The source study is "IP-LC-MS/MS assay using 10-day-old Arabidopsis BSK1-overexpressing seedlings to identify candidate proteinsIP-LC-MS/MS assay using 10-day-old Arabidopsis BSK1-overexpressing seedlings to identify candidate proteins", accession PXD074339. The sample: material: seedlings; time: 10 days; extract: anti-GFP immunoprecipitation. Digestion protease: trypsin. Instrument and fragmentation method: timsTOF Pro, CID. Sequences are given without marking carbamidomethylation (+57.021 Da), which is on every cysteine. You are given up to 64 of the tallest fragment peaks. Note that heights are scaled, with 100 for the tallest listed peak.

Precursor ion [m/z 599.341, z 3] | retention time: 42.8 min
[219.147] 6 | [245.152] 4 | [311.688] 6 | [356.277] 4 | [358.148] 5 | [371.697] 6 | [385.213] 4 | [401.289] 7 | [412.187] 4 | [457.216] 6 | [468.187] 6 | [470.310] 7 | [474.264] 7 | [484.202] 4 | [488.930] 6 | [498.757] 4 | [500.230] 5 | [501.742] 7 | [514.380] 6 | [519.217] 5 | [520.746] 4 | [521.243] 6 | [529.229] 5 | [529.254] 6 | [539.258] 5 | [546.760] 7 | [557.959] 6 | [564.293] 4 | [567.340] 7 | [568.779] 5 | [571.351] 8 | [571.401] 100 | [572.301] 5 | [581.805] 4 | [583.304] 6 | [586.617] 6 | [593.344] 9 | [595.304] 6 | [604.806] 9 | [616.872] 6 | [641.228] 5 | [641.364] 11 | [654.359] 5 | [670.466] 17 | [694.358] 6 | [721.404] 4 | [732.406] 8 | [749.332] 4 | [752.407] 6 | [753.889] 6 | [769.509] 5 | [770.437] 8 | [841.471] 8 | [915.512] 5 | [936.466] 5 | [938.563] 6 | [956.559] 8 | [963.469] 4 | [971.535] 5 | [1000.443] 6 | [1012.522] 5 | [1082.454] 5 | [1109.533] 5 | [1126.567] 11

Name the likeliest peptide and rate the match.
KILDNGQAGDNVGLLLR, high

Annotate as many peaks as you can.
b7²⁺	385.213
y3	401.289
b4	470.310
y4	514.380
y5	571.401
parent-H2O³⁺	593.344
b12-NH3²⁺	604.806
b6	641.364
y6	670.466
b7-NH3	752.407
y9-H2O	938.563
y9	956.559
b10	1012.522
b11-NH3	1109.533
b11	1126.567

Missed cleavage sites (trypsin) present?
1, namely after K1.

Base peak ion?
Ion: y5. m/z: 571.401. Corresponds to the last 5 residues (GLLLR), charge 1+.